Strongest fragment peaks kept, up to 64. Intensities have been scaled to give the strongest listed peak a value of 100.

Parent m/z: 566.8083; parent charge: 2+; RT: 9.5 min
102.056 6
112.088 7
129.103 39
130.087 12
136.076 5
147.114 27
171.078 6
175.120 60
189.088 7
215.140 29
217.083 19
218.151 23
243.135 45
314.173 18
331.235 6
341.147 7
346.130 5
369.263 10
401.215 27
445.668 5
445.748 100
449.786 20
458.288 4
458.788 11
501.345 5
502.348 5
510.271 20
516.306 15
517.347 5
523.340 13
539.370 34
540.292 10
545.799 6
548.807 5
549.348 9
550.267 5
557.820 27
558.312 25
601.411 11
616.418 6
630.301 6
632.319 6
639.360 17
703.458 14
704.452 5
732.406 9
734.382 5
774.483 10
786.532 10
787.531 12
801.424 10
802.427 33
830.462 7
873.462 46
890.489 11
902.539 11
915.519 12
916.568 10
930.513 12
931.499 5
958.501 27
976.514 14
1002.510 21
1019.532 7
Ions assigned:
102.056,E immonium
112.088,R-NH3 immonium
136.076,Y immonium
175.120,y1
215.140,a2
243.135,b2
314.173,b3
401.215,y3
445.748,y7++
510.271,y8++
540.292,y4-NH3
639.360,y5-NH3
732.406,b6
802.427,y6-NH3
873.462,y7-NH3
890.489,y7
930.513,a8
958.501,b8
1002.510,y8-NH3
1019.532,y8
Call: IEAYVRPER, 0.90
Matched intensity: 50% | Bond coverage: 5 of 8 | Organism: Acididesulfobacillus acetoxydans | Residues whose order the peaks leave open: Y4-R6, P7-E8

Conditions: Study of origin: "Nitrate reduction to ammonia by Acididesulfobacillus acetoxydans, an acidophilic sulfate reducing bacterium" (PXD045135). The sample was taken from Acididesulfobacillus acetoxydans. Protease: trypsin. Instrument: Orbitrap Exploris 480; fragmentation: HCD.